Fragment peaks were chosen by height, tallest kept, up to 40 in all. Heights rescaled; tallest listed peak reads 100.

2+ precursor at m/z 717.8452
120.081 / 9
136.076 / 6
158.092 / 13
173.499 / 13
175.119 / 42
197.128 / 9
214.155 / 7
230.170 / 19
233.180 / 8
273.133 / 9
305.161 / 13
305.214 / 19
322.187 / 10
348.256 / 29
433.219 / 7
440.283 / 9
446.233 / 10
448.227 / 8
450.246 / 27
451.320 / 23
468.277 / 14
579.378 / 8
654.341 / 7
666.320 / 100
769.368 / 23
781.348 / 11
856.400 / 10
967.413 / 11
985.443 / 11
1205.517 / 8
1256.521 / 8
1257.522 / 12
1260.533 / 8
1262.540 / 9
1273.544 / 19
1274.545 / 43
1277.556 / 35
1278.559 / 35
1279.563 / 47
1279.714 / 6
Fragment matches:
m/z 175.119: y1 +R
m/z 322.187: y2 +F
m/z 450.246: y3 +Q
m/z 666.320: y5 +SE
m/z 781.348: y6 +D
m/z 967.413: y8 +GE
m/z 468.277: b1 +(tmtpro)-Y
m/z 654.341: b3 +GE
m/z 769.368: b4 +D
m/z 856.400: b5 +S
m/z 985.443: b6 +E
m/z 158.092: y1-NH3
m/z 305.161: y2-NH3
m/z 433.219: y3-NH3
m/z 440.283: a1
m/z 120.081: immonium F
m/z 136.076: immonium Y
m/z 305.214: tag ion
Best match: (tmtpro)-YGEDSEQFR
P(correct): 0.99
Modified residues: a TMTpro tag on the N-terminus | Formula: C56[13C]7H92N14[15N]2O22 | Monoisotopic mass: 1433.6748 Da | Error: +0.8 ppm | Share of listed intensity explained: 48% | Cleavages seen: 7 of 8 | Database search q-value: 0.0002 | Taxon: Rattus norvegicus | Precursor neutral mass: 1433.676 Da

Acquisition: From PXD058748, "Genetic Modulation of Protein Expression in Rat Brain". Organism: Rattus norvegicus. Recorded for this sample: material: whole brain. The sample was digested using trypsin. For these measurements the instrument was Orbitrap Fusion and fragmentation was done by HCD.